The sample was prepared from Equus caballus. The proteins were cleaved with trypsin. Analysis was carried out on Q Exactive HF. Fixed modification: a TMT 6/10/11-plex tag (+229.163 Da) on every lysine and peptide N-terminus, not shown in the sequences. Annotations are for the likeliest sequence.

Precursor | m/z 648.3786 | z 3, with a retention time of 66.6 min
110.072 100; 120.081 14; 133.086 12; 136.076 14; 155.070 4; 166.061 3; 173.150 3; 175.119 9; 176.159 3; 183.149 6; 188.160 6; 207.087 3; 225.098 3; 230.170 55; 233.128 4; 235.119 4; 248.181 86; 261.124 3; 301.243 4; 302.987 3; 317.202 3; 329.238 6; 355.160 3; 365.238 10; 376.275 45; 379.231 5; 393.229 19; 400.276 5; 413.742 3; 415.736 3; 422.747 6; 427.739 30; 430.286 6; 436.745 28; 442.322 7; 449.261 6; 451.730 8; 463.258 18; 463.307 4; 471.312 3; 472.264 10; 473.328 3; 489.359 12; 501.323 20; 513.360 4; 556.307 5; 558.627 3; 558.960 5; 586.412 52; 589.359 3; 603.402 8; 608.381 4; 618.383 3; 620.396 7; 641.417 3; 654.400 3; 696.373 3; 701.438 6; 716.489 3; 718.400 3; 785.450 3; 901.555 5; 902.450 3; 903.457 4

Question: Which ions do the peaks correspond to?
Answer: 376.28 y1 +K; 489.36 y2 +I; 586.41 y3 +P; 701.44 y4 +D; 901.56 y6 +SL; 317.20 b1 +S; 430.29 b2 +I; 501.32 b3 +A; 785.45 b5 +FH; 393.23 b5++; 436.75 b6++ +S; 472.26 b7++ +A; 427.74 b6-H2O++; 463.26 b7-H2O++; 556.31 b9-H2O++; 473.33 a3; 207.09 internal HS-H2O; 225.10 internal HS; 110.07 immonium H; 120.08 immonium F; 230.17 intact tag

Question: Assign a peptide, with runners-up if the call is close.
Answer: {"SIAFHSAVSLDPIK": "99%"}

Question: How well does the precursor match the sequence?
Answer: Theory gives m/z 648.3837; the error is then -7.9 ppm.

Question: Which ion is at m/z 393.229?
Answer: Identity of m/z 393.229: b5++ - the first 5 residues (SIAFH), charge 2+.

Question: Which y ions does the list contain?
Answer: y1, y2, y3, y4 and y6.